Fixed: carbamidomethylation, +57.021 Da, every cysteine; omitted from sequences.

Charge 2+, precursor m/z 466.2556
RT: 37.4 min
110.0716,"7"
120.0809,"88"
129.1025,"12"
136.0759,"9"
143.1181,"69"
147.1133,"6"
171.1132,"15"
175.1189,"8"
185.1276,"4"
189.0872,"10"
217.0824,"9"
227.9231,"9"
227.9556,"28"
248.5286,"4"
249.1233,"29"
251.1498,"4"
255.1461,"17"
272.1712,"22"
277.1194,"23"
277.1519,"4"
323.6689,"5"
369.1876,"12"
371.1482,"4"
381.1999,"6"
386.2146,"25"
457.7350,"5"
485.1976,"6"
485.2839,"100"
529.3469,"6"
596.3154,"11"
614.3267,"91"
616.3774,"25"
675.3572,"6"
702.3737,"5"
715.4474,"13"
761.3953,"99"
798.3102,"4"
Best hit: GLFEVNPR (99%)
Modifications: none
Elemental formula: C42H66N12O12
Monoisotopic mass: 930.4923 Da
Precursor error: +4.6 ppm
Matched intensity: 77%
Protein match: Adipocyte plasma membrane-associated protein (APMAP, G5BJV7)
Measured neutral mass: 930.497 Da
Residues whose order the peaks leave open: G1-L2
Peak assignments:
485.2839	y(4)
761.3953	y(6)
614.3267	y(5)
120.0809	F immonium
143.1181	a(2)
249.1233	internal FE-28
386.2146	y(3)
277.1194	internal FE
272.1712	y(2)
255.1461	y(2)-17
171.1132	b(2)
369.1876	y(3)-17
596.3154	y(5)-18
175.1189	y(1)
381.1999	y(6)^2+

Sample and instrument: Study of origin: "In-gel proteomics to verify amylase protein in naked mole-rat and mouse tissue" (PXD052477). Organisms in this study: Mus musculus and Heterocephalus glaber. Sample conditions: extract: in-gel tryptic digest. For digestion, trypsin was used. Setup: Orbitrap Exploris 480, HCD.